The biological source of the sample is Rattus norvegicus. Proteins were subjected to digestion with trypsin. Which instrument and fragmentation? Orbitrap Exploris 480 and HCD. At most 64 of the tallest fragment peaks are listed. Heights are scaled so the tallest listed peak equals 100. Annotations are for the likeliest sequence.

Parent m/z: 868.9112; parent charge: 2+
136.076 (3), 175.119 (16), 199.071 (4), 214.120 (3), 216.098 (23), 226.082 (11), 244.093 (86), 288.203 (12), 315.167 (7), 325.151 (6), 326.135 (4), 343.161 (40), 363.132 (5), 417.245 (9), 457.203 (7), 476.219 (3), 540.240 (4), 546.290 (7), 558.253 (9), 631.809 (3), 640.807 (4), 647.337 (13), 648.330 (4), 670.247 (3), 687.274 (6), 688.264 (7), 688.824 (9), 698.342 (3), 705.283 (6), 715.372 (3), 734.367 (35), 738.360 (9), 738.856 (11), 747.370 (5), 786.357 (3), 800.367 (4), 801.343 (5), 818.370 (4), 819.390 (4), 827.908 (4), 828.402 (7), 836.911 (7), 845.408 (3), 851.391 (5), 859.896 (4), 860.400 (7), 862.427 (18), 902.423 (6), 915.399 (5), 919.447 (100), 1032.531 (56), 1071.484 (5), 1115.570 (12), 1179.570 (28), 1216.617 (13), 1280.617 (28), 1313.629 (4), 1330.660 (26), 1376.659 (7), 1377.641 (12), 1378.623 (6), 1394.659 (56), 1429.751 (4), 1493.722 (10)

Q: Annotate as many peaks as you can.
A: 919.447 [y8]; 244.093 [b2]; 1394.659 [y12]; 1032.531 [y9]; 343.161 [b3]; 734.367 [y6]; 1280.617 [y11]; 1179.570 [y10]; 1330.660 [y12-CH4SO]; 216.098 [a2]; 862.427 [y7]; 175.119 [y1]; 1216.617 [y11-CH4SO]; 647.337 [y5]; 1377.641 [y12-NH3]; 288.203 [y2]; 1115.570 [y10-CH4SO]; 226.082 [b2-H2O]; 738.856 [y13-NH3++]; 1493.722 [y13]; 688.824 [y12-H2O++]; 738.360 [y13-H2O++]; 417.245 [y3]; 558.253 [b5]; 546.290 [y4]; 836.911 [precursor-CH4SO++]; 457.203 [b4]; 315.167 [a3]; 860.400 [precursor-NH3++]; 688.264 [b6-NH3]; 902.423 [y8-NH3]; 705.283 [b6]; 687.274 [b6-H2O]; 325.151 [b3-H2O]; 363.132 [int(NTM(+15.99))]; 801.343 [b7-NH3]; 747.370 [y13++]; 818.370 [b7]; 800.367 [b7-H2O]; 859.896 [precursor-H2O++]; 640.807 [y11++]; 540.240 [b5-H2O]; 326.135 [b3-NH3]; 715.372 [y13-CH4SO++]; 476.219 [int(NTM(+15.99)L)]; 631.809 [y11-H2O++]; 214.120 [int(VN)]

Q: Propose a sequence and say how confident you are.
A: NEVNTM(+15.99)LGQSTEELR
P(correct): 0.99